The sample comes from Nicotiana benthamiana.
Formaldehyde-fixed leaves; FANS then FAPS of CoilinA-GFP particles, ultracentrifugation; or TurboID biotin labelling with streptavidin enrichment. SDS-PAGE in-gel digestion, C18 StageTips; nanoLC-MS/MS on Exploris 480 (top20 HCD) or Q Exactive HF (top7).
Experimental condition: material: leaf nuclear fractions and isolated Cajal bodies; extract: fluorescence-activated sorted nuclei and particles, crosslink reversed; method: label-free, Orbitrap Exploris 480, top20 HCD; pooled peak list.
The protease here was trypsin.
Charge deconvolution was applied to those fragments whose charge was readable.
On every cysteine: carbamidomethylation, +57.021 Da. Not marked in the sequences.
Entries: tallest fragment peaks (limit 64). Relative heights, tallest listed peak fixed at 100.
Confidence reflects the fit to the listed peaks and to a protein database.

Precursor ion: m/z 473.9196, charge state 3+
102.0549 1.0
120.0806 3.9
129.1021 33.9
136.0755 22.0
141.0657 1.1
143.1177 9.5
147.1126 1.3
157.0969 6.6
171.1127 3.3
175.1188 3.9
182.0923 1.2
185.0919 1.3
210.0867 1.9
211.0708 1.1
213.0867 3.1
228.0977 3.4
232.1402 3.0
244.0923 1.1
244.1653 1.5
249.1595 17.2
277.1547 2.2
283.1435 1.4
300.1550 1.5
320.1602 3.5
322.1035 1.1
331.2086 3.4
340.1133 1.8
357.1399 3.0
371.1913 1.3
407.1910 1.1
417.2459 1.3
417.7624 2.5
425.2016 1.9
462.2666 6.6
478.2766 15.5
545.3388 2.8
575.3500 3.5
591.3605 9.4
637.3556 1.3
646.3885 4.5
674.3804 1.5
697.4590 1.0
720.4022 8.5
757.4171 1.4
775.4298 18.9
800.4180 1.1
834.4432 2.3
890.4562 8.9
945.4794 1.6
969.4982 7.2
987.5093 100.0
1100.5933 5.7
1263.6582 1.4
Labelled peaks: 175.12: y_1 +R | 417.25: y_3 +LE | 545.34: y_4 +K | 674.38: y_5 +E | 775.43: y_6 +T | 890.46: y_7 +D | 987.51: y_8 +P | 1100.59: y_9 +I | 1263.66: y_10 +Y | 157.10: b_2 +GV | 320.16: b_3 +Y | 757.42: y_6-18 | 969.50: y_8-18 | 129.10: a_2 | 185.09: int. PD-28 | 213.09: int. PD | 249.16: int. YI-28 | 277.15: int. YI | 102.05: imm. E | 136.08: imm. Y
Ranked matches:
* GVYIPDTEKLER, probability 99%
Calculated mass: 1418.7405 Da | Mass error: -2.5 ppm | Explained intensity: 70% | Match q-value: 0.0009 | Termini: one end was not made by the enzyme